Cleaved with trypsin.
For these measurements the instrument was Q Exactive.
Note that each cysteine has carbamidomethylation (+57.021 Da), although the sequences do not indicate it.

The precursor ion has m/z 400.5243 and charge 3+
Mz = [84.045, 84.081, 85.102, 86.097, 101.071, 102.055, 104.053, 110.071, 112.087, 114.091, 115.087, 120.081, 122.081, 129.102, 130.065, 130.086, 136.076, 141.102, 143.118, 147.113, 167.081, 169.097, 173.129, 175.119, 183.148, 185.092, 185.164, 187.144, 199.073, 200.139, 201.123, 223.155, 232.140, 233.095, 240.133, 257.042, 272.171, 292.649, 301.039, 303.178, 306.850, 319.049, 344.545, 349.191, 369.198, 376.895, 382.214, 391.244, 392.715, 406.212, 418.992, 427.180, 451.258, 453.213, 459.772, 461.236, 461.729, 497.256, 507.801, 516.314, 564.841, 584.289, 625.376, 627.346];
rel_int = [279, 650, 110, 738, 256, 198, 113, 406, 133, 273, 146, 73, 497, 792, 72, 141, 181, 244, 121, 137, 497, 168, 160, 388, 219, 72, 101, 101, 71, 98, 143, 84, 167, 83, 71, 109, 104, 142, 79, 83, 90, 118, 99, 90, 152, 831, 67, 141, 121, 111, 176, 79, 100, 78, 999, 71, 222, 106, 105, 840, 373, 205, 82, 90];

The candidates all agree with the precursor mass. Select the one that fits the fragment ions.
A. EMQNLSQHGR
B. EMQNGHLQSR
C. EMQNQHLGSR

A

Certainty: very high
Assigned peaks:
mz,ion
84.045,immonium E-H2O
86.097,immonium L/I
101.071,immonium Q
102.055,a(1)
104.053,immonium M
110.071,immonium H
112.087,immonium R-NH3
175.119,y(1)
232.140,y(2)
233.095,a(2)
292.649,y(5)^2+
349.191,y(6)^2+
369.198,y(3)
406.212,y(7)^2+
461.236,y(8)-H2O^2+
461.729,y(8)-NH3^2+
497.256,y(4)
584.289,y(5)